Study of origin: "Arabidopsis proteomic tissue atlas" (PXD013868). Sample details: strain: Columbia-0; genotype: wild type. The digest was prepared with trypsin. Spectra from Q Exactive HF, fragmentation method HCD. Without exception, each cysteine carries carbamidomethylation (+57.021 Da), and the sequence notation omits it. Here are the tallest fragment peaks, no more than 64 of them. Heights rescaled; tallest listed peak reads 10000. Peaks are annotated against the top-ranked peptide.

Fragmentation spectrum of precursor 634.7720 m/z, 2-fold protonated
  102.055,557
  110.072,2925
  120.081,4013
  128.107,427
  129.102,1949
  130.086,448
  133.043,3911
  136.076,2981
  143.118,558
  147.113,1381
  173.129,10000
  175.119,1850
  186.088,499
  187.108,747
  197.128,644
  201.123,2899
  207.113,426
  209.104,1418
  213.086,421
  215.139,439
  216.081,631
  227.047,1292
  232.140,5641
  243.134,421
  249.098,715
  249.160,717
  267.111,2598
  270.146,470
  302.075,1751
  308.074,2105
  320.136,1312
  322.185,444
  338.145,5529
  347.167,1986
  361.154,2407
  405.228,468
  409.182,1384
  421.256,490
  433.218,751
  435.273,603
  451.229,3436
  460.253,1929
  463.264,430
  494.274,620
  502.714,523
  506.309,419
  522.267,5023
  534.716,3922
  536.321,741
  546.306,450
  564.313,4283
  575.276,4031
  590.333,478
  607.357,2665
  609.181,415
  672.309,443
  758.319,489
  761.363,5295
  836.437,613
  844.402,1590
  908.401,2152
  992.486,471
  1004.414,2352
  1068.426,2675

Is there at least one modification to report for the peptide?
Yes; oxidation on M4.

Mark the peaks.
175.119	y(1) +R
232.140	y(2) +G
347.167	y(3) +D
460.253	y(4) +L
575.276	y(5) +D
761.363	y(6) +W
908.401	y(7) +M[+15.9949]
1068.426	y(8) +C
534.716	y(8)(2+)
201.123	b(2) +SI
361.154	b(3) +C
502.714	y(8)-CH4SO(2+)
173.129	a(2)
609.181	int. CM[+15.9949]WD
133.043	C(cam) immonium

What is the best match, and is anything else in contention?
1. SICM[+15.9949]WDLDGR 0.99

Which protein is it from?
WD repeat-containing protein 26 homolog (WDR26, Q9FNN2), residues 384 to 393 (not unique: other genes encoding it, 2).

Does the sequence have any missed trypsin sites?
Missed sites: 0.

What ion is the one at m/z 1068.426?
m/z 1068.426 = y(8); the last 8 residues (CMWDLDGR), charge 1+.